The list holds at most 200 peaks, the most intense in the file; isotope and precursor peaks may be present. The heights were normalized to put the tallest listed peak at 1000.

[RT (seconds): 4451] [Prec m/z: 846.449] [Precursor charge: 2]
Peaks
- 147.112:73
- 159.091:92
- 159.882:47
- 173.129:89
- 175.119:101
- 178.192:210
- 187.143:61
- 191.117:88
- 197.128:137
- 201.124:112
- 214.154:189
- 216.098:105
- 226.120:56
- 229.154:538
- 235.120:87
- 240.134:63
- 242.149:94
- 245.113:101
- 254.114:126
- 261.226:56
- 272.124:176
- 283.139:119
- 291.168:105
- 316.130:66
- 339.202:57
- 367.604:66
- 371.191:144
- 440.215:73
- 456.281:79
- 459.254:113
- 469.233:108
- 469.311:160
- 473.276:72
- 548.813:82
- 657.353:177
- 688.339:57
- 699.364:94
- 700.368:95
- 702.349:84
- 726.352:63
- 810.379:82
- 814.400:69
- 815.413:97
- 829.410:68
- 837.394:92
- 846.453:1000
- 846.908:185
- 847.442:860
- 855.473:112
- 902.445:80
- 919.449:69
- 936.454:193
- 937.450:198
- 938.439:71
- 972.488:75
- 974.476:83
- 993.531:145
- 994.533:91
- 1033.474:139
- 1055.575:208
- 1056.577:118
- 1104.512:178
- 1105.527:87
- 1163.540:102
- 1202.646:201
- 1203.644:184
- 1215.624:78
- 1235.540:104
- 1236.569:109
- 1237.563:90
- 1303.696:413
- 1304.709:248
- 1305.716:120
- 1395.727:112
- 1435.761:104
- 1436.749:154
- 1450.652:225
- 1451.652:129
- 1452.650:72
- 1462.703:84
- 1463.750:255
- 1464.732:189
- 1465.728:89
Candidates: {"STTVTFTVRPGTSQPI": "90%"}
Modified residues: none
Bond coverage: 6 of 15
Observed mass: 1690.883 Da
Specificity: one end was not made by the enzyme
Order not fixed by the main ion series: S1-V4, T7-V8, P10-Q14, P15-I16
Interpreted peaks: 229.154 = y2; 272.124 = b3-H2O; 339.202 = y3-H2O; 371.191 = b4-H2O; 699.364 = y7; 846.453 = prec++; 855.473 = y8; 993.531 = b9; 994.533 = b9 13C; 1055.575 = y10; 1056.577 = y10 13C; 1202.646 = y11; 1203.644 = y11 13C; 1303.696 = y12; 1304.709 = y12 13C; 1305.716 = y12 13C2; 1463.750 = b14

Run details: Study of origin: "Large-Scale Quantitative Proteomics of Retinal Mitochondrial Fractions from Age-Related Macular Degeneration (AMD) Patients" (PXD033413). Species: Homo sapiens. Conditions of this sample: material: retinal pigment epithelium, organelle-enriched fraction; clinical group: early AMD (Minnesota Grading System stage 2). The proteins were cleaved with trypsin. Recorded on Orbitrap Fusion Lumos.